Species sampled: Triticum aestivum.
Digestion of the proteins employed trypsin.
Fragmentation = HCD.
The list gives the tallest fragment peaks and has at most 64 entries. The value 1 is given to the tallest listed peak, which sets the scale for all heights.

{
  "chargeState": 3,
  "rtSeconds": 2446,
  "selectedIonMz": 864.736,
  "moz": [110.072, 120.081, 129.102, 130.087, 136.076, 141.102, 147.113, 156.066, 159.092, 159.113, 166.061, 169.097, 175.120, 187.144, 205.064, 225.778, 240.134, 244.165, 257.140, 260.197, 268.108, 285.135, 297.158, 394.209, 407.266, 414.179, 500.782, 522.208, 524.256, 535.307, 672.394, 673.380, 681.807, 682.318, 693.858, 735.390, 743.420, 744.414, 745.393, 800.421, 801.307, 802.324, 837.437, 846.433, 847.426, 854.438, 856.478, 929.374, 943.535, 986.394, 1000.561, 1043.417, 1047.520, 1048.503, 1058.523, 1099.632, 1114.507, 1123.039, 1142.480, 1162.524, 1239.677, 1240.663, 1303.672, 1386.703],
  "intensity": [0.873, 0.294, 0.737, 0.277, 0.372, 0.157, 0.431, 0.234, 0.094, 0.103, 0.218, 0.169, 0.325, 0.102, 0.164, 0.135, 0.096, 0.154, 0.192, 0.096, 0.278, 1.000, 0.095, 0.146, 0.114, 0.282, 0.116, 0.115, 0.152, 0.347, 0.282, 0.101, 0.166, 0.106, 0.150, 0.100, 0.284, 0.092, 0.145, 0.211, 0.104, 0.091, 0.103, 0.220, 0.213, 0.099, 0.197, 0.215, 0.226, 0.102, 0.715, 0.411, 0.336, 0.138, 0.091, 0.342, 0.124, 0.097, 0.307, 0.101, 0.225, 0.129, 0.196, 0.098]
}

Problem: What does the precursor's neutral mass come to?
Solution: 2591.186 Da, i.e. (m/z − 1.00728) × 3.

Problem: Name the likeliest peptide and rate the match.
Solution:
1) FHEGGSGEQGGVM[+15.9949]GM[+15.9949]VGSLAHQFLK - confident, 99%

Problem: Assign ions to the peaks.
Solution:
| m/z | ion |
|---|---|
| 110.072 | imm H |
| 120.081 | imm F |
| 129.102 | y1-H2O |
| 130.087 | y1-NH3 |
| 147.113 | y1 |
| 205.064 | M[+15.9949]G internal |
| 257.140 | a2 |
| 260.197 | y2 |
| 285.135 | b2 |
| 407.266 | y3 |
| 414.179 | b3 |
| 500.782 | y9(2+) |
| 522.208 | b11(2+) |
| 672.394 | y5 |
| 743.420 | y6 |
| 801.307 | b8 |
| 929.374 | b9 |
| 943.535 | y8 |
| 986.394 | b10 |
| 1000.561 | y9 |
| 1043.417 | b11 |
| 1099.632 | y10 |
| 1142.480 | b12 |
| 1239.677 | y12-CH4SO |
| 1303.672 | y12 |

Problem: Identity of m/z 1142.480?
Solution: The peak at m/z 1142.480 is b12: the first 12 residues (FHEGGSGEQGGV), charge 1+.